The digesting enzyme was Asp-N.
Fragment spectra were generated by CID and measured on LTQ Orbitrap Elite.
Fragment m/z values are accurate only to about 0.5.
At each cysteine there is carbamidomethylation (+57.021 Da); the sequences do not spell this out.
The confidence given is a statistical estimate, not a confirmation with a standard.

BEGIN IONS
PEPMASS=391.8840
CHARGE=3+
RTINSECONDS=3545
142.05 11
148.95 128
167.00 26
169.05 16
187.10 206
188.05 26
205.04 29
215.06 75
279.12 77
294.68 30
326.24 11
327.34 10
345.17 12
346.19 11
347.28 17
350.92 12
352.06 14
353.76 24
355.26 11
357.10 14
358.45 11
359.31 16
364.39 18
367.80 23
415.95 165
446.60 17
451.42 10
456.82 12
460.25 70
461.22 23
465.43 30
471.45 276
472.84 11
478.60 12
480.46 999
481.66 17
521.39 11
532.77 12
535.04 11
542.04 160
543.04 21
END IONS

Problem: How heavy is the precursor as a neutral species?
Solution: (m/z − 1.00728) × 3 = 1172.630 Da.

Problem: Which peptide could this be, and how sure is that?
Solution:
  DVELELKAEK (98%)

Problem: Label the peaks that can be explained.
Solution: 187.10 a2, 215.06 b2, 294.68 y5++, 353.76 y9+++, 415.95 y7++, 471.45 y8-H2O++, 480.46 y8++

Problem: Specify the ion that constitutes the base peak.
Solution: mz=480.46; ion=y8++; description=the last 8 residues (ELELKAEK), charge 2+

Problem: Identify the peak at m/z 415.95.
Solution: The ion observed at m/z 415.95 is y7++. It represents the last 7 residues (LELKAEK), charge 2+.

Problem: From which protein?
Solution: Probable T-complex protein 1 subunit eta (cct7, P87153), residues 246 to 255.

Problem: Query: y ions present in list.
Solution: y5, y7, y8 and y9.